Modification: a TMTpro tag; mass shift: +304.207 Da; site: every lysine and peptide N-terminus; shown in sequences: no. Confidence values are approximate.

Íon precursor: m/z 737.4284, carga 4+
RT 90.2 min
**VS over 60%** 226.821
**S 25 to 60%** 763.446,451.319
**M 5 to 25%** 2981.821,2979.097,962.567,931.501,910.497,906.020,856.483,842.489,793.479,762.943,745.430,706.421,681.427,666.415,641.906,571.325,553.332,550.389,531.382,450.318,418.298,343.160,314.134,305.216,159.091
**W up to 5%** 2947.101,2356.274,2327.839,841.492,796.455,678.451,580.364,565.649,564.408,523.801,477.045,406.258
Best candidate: IIFDGKENWVLLNDMVK (99%)
Share of listed intensity explained: 52%; Backbone bonds with an ion: 15 of 16; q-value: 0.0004; Protein: Putative cytochrome c biogenesis protein (Bd1604, Q6MMM2); Observed mass: 2945.684 Da
Interpreted peaks: 159.091: immonium W, 305.216: cleaved tag, 343.160: internal LND, 418.298: b1, 451.319: y1, 531.382: b2, 550.389: y2, 641.906: b6^2, 678.451: b3, 681.427: y3, 706.421: b7^2, 763.446: b8^2, 793.479: b4, 796.455: y4, 856.483: b9^2, 906.020: b10^2, 910.497: y5, 962.567: b11^2

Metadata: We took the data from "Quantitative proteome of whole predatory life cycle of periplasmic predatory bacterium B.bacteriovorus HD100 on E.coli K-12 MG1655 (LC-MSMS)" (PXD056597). The sample analysed here came from Bdellovibrio bacteriovorus HD100. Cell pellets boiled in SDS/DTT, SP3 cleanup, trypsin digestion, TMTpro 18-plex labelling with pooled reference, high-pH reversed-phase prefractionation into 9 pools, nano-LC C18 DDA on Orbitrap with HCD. Recorded for this sample: strain: HD100 and K-12 MG1655; material: cell pellet; genotype: wild type; medium: Ca/HEPES buffer. Cleavage enzyme: trypsin. Measured on Orbitrap Fusion Lumos.